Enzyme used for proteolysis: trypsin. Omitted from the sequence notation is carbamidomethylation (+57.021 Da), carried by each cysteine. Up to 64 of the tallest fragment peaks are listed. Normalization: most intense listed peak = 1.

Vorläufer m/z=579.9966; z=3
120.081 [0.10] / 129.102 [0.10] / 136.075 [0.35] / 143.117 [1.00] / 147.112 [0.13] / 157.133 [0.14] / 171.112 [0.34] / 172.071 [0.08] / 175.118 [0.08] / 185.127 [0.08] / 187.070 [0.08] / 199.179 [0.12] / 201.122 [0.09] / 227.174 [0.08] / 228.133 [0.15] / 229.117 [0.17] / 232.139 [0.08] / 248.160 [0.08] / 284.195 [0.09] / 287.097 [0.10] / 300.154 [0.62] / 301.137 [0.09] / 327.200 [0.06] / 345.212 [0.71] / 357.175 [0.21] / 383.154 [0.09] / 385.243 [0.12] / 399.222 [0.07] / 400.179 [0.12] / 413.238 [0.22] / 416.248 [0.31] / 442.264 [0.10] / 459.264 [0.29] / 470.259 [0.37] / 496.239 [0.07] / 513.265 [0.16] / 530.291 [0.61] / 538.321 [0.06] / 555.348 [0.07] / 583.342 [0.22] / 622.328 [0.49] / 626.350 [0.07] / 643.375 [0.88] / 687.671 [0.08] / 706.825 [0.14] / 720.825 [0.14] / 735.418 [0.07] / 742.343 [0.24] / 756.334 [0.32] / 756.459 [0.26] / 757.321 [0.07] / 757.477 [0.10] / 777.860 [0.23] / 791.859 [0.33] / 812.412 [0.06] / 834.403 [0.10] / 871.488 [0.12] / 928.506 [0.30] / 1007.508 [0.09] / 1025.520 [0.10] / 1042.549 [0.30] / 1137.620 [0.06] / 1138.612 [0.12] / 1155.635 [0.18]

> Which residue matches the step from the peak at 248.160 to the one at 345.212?
gap=97.052; residue=proline (P); residue mass=97.053

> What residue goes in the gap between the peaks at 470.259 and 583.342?
Observed difference: 113.083. Matching residue: leucine or isoleucine (L/I). Residue mass: 113.084.

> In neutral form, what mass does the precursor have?
The neutral mass is 1736.968 Da, from (m/z − 1.00728) × 3.

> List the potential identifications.
GIIDAILNGDILNAPTK
Certainty: 99%
Also possible: n/a

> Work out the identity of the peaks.
  143.12 a2+
  643.38 y6+
  345.21 y3+
  300.15 internal IDA
  530.29 y5+
  470.26 b5+
  171.11 b2+
  416.25 y4+
  928.51 y9+
  1042.55 y10+
  756.46 y7+
  413.24 internal IIDA
  583.34 b6+
  1155.64 y11+
  229.12 internal ID
  513.27 y5-NH3+
  228.13 internal LN
  157.13 internal AI-CO
  147.11 y1+
  871.49 y8+
  199.18 internal II-CO
  400.18 internal LNGD
  1138.61 y11-NH3+
  442.26 a5+
  129.10 y1-H2O+
  287.10 internal NGD
  1025.52 y10-NH3+
  201.12 internal ID-CO
  284.20 b3+
  185.13 internal AI
  172.07 internal NG
  187.07 internal DA
  227.17 internal II
  248.16 y2+
  399.22 b4+
  555.35 a6+
  626.35 y6-NH3+
  1137.62 y11-H2O+
  327.20 y3-H2O+

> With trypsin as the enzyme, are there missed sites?
There are none.